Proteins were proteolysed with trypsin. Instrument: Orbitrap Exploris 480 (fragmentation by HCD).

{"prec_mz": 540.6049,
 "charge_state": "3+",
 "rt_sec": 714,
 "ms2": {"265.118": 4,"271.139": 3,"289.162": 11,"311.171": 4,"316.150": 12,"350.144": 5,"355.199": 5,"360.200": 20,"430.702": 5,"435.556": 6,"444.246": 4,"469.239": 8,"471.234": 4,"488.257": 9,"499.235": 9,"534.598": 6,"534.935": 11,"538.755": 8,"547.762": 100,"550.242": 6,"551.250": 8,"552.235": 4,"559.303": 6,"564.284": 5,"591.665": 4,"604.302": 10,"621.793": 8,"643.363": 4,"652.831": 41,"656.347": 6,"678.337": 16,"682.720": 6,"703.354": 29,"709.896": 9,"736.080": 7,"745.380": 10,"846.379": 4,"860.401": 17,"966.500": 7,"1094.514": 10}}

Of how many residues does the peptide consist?
14 residues long.

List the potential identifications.
DVTPIPHN[Deamidated]GC[Carbamidomethyl]RQPK
Match confidence: near certain, 98%

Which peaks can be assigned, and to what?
[(547.762, "y9(2+)"), (652.831, "y11(2+)"), (703.354, "y12(2+)"), (860.401, "y7"), (316.150, "b3"), (534.935, "p-H2O(3+) iso1"), (745.380, "y6"), (604.302, "y10(2+)"), (1094.514, "y9"), (499.235, "y8(2+)"), (469.239, "y12(3+)"), (435.556, "y11(3+)"), (534.598, "p-H2O(3+)"), (355.199, "y3-NH3"), (430.702, "y7(2+)"), (350.144, "internal PHN[Deamidated]")]